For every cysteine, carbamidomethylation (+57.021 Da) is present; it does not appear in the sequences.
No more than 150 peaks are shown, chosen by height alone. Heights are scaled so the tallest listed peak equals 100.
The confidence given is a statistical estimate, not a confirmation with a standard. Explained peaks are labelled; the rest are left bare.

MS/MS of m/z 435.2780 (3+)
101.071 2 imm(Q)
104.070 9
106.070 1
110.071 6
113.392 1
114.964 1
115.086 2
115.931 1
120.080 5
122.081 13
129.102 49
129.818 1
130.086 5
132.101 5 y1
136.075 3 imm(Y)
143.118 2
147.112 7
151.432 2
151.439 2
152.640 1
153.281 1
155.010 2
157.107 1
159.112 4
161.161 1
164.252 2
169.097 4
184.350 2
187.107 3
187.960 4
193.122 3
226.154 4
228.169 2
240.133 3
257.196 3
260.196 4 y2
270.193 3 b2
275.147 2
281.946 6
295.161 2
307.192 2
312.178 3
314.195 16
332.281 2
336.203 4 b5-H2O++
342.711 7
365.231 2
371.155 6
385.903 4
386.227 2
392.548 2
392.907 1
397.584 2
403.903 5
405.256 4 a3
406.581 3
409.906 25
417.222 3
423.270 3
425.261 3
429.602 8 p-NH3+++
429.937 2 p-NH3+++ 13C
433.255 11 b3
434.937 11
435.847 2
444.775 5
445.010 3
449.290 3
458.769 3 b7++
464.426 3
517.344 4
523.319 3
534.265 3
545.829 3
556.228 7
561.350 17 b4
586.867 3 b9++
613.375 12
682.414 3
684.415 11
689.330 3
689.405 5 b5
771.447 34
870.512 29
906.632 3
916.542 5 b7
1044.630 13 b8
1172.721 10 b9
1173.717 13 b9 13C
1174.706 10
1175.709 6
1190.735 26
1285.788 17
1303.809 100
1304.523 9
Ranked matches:
1. RLYKQQVKKL | fairly confident, 90%
Formula: C60H106N18O14
Calculated mass: 1302.8136 Da
Error: -1.1 ppm
Bonds covered: 7 of 9
Protein match: Centrosomal protein of 70 kDa (CEP70, Q8NHQ1)
Species: Homo sapiens
Order not fixed by the main ion series: R1-L2, Q6-V7

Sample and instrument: The sample is from Homo sapiens. Sample preparation did not include digestion with a protease. The mass spectrometer used for acquisition was Orbitrap Fusion Lumos.